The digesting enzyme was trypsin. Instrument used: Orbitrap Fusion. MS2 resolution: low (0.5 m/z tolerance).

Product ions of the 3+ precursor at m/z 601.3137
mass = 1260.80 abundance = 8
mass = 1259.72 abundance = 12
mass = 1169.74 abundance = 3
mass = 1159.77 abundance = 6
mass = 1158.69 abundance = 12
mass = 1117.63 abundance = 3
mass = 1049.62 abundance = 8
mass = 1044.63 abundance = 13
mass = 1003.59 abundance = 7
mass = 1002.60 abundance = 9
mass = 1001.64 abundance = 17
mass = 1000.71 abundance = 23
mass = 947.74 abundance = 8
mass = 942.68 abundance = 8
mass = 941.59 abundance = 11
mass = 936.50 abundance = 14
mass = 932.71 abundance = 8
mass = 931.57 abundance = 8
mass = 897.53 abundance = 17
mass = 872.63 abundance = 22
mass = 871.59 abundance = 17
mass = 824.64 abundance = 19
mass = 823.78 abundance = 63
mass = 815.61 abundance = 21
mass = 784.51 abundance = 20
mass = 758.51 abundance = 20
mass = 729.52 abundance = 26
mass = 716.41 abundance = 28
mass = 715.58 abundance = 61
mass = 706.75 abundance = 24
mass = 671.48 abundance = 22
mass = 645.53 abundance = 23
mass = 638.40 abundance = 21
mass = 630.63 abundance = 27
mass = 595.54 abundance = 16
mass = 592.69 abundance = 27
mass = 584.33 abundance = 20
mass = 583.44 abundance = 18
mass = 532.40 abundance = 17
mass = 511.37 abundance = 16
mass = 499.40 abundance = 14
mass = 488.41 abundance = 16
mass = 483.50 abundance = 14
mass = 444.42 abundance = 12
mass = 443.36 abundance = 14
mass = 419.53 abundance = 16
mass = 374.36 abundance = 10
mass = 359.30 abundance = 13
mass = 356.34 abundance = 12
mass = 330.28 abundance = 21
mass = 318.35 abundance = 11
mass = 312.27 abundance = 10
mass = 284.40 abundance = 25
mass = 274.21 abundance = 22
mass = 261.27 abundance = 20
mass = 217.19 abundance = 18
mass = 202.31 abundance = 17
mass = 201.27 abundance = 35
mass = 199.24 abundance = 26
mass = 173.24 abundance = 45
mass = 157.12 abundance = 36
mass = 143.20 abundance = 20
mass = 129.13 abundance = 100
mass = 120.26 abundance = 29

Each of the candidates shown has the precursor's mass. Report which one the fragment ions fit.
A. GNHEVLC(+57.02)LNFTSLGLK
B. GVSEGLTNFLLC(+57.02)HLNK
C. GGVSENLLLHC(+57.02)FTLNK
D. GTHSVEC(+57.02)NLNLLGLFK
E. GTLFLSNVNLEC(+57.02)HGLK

The answer is B.

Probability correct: 99%
Fragment ions: 261.27 y2, 374.36 y3, 511.37 y4, 671.48 y5, 784.51 y6, 897.53 y7, 1044.63 y8, 1158.69 y9, 1259.72 y10, 630.63 y10++, 715.58 y12++, 823.78 y14++, 157.12 b2, 758.51 b8, 356.34 y3-H2O, 129.13 a2 or y1-H2O, 595.54 p-H2O+++, 120.26 imm(F), 1159.77 y9 isotope, 1260.80 y10 isotope